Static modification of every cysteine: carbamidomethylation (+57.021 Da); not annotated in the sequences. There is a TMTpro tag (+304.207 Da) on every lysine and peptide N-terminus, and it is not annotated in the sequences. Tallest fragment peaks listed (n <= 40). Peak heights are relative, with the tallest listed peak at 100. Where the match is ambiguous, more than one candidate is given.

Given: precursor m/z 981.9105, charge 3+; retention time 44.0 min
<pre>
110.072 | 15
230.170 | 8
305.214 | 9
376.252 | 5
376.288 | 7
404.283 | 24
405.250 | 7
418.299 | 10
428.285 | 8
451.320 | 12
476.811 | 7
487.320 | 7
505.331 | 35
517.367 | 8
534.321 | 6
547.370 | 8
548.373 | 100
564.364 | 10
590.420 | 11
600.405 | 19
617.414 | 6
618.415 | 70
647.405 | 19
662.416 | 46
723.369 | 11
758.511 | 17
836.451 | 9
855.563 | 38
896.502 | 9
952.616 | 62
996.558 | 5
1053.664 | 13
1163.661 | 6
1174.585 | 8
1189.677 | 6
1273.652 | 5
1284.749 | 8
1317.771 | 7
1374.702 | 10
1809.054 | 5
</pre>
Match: VTIPPPSSSVAISNHVTPPPIPK (prob. 90%)
Elemental formula: C123[13C]14H225N29[15N]4O37
Calculated monoisotopic mass: 2942.7090 Da
Mass error: +0.2 ppm
Share of listed intensity explained: 72%
Bond coverage: 10 of 22
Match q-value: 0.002
Explained peaks:
<pre>
110.072 | 15 (Imm-H)
230.170 | 8 (?)
305.214 | 9 (whole tag)
376.252 | 5 (?)
376.288 | 7 (a1)
404.283 | 24 (b1)
405.250 | 7 (int IPPP)
418.299 | 10 (?)
428.285 | 8 (y5++)
451.320 | 12 (y1)
476.811 | 7 (y6++)
487.320 | 7 (b2-H2O)
505.331 | 35 (b2)
517.367 | 8 (?)
534.321 | 6 (?)
547.370 | 8 (?)
548.373 | 100 (y2)
564.364 | 10 (?)
590.420 | 11 (a3)
600.405 | 19 (b3-H2O)
617.414 | 6 (?)
618.415 | 70 (b3)
647.405 | 19 (?)
662.416 | 46 (?)
723.369 | 11 (?)
758.511 | 17 (y4)
836.451 | 9 (?)
855.563 | 38 (y5)
896.502 | 9 (b15++)
952.616 | 62 (y6)
996.558 | 5 (b17++)
1053.664 | 13 (y7)
1163.661 | 6 (y20++)
1174.585 | 8 (?)
1189.677 | 6 (b21-H2O++)
1273.652 | 5 (?)
1284.749 | 8 (?)
1317.771 | 7 (?)
1374.702 | 10 (?)
1809.054 | 5 (?)
</pre>

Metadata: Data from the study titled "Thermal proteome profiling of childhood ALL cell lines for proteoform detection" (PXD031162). Derived from Homo sapiens. The sample: material: cells; health: childhood B cell precursor acute lymphoblastic leukemia; extract: soluble protein after heat treatment; fraction: 56. The peptides result from digestion with trypsin. Measured on Q Exactive HF (HCD).